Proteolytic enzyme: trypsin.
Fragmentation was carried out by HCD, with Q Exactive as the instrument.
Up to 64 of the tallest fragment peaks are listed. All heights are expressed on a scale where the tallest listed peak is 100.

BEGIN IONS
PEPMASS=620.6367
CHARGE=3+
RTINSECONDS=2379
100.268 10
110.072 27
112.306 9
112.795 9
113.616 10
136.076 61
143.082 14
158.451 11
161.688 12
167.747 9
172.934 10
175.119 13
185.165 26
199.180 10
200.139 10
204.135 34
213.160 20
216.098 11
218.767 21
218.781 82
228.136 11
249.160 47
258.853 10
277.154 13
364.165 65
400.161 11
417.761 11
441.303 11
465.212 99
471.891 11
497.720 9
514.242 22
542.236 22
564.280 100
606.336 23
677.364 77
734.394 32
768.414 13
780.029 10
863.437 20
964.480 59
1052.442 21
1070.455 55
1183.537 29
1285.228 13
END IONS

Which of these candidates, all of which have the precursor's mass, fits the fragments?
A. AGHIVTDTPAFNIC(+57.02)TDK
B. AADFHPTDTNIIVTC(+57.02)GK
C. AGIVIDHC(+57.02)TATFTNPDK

Answer: B (AADFHPTDTNIIVTC(+57.02)GK). b and y ions that find a matching peak: 0 for A, 9 for B and 0 for C.

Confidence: 0.99
Identified fragments: 204.135 [y2] | 364.165 [y3] | 465.212 [y4] | 564.280 [y5] | 677.364 [y6] | 143.082 [b2] | 542.236 [b5] | 1070.455 [b10] | 1183.537 [b11] | 1052.442 [b10-H2O] | 514.242 [a5] | 185.165 [internal IV-CO] | 200.139 [internal NI-CO] | 213.160 [internal IV] | 216.098 [internal TN] | 228.136 [internal NI] | 400.161 [internal DFH] | 110.072 [immonium H]